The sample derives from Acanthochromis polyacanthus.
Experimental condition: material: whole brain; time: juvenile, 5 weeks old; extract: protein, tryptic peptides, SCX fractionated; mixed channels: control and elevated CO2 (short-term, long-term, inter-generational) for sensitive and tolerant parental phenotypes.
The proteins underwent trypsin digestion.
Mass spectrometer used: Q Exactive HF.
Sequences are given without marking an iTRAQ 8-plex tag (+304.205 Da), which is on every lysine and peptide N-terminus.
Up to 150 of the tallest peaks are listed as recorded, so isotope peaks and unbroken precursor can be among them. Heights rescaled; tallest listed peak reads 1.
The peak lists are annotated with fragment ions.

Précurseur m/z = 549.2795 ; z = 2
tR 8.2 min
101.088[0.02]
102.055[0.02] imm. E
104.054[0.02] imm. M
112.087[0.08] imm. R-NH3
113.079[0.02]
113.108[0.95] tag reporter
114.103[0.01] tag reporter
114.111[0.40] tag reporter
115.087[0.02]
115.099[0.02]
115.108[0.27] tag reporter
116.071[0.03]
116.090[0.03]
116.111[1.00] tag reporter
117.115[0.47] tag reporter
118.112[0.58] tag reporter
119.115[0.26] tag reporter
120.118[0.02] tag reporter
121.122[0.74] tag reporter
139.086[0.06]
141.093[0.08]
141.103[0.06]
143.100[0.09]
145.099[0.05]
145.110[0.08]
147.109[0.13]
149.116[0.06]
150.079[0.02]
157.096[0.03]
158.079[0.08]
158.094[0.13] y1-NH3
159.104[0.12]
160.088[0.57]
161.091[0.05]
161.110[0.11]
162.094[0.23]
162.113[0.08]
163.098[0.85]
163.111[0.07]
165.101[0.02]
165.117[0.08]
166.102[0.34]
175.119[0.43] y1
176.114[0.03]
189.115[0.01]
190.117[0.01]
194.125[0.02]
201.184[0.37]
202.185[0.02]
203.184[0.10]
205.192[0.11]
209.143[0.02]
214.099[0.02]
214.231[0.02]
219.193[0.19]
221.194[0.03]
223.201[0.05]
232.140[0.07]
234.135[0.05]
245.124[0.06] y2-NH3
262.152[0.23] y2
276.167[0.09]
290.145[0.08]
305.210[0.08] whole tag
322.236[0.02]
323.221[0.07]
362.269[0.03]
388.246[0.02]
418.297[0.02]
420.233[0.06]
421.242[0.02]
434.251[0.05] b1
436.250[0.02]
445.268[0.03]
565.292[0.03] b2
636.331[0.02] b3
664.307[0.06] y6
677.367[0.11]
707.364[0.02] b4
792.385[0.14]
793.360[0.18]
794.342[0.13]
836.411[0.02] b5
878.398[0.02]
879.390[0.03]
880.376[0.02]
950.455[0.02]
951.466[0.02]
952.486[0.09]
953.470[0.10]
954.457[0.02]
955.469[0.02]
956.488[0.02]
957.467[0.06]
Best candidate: EMAAESR - 98%
Error: -4.1 ppm
Backbone bonds with an ion: 6 of 6
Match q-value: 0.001